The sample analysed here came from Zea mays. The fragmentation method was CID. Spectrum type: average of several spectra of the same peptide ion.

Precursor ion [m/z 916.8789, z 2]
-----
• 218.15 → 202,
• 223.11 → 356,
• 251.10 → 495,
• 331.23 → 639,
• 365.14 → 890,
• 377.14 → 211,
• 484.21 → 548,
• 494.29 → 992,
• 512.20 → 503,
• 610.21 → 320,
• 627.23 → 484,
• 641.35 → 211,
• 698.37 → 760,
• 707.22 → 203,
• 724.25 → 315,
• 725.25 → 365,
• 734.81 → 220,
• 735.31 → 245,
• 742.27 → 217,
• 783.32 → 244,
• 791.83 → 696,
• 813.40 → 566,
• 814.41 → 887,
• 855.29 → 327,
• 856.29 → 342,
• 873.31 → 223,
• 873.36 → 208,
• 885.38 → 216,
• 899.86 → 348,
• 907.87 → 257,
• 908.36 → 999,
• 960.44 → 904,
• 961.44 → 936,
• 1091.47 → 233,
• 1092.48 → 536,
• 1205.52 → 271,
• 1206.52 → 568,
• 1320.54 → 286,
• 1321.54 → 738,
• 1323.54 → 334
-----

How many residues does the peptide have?
It contains 15 residues.

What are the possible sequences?
1) SYNFDN(deam)MM(ox)DGFYIAK (95%)

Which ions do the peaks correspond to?
y2 at 218.15 | y3 at 331.23 | y4 at 494.29 | y5 at 641.35 | y6 at 698.37 | y7 at 813.40 | y8 at 960.44 | y9 at 1091.47 | y10 at 1206.52 | y11 at 1321.54 | y12(2+) at 734.81 | y13(2+) at 791.83 | y14(2+) at 873.36 | b2 at 251.10 | b3 at 365.14 | b4 at 512.20 | b5 at 627.23 | b6 at 742.27 | b7 at 873.31 | y13-NH3(2+) at 783.32 | b5-NH3 at 610.21 | b6-H2O at 724.25 | b6-NH3 at 725.25 | b7-H2O at 855.29 | b7-NH3 at 856.29 | a2 at 223.11 | a4 at 484.21 | prec-H2O(2+) at 907.87 | prec-NH3(2+) at 908.36 | int(NFD) at 377.14 | y12(2+) isotope at 735.31 | y8 isotope at 961.44

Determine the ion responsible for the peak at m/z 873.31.
That peak, m/z 873.31, is b7: the first 7 residues (SYNFDNM), charge 1+.

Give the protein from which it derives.
Ribulose bisphosphate carboxylase/oxygenase activase, chloroplastic (RCA1, Q9ZT00), residues 117 to 131.